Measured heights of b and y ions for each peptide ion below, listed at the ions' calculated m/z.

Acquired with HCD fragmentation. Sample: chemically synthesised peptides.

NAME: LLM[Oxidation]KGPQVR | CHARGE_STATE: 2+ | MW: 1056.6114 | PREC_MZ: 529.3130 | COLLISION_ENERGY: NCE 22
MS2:
416.229  100 (y7^2+), 556.320  77 (y5), 374.211  38 (b3), 684.415  36 (y6)
472.771  30 (y8^2+), 499.299  22 (y4), 831.451  22 (y7), 175.119  20 (y1)
502.306  18 (b4)
//

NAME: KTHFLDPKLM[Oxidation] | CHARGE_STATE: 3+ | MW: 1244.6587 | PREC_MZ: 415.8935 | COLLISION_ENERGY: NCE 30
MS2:
504.285  100 (y4), 367.209  17 (b3), 166.053  17 (y1), 279.137  16 (y2)
252.646  15 (y4^2+), 619.312  12 (y5), 514.277  11 (b4), 371.698  10 (b6^2+)
407.232  8 (y3), 559.289  6 (y9^2+), 314.184  4 (b5^2+), 732.396  4 (y6)
540.814  3 (b9^2+), 257.642  3 (b4^2+), 879.464  2 (y7), 184.108  2 (b3^2+)
967.536  2 (b8), 627.361  2 (b5), 484.272  1 (b8^2+), 230.150  1 (b2)
310.160  1 (y5^2+)
//

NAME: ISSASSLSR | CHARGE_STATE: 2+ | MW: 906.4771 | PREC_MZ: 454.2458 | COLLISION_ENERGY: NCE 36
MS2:
794.400  100 (y8), 707.368  82 (y7), 549.299  43 (y5), 620.336  24 (y6)
201.123  21 (b2), 175.119  20 (y1), 462.267  16 (y4), 375.235  8 (y3)
262.151  8 (y2), 288.155  2 (b3), 446.225  2 (b5), 533.257  2 (b6)
275.153  1 (y5^2+)
//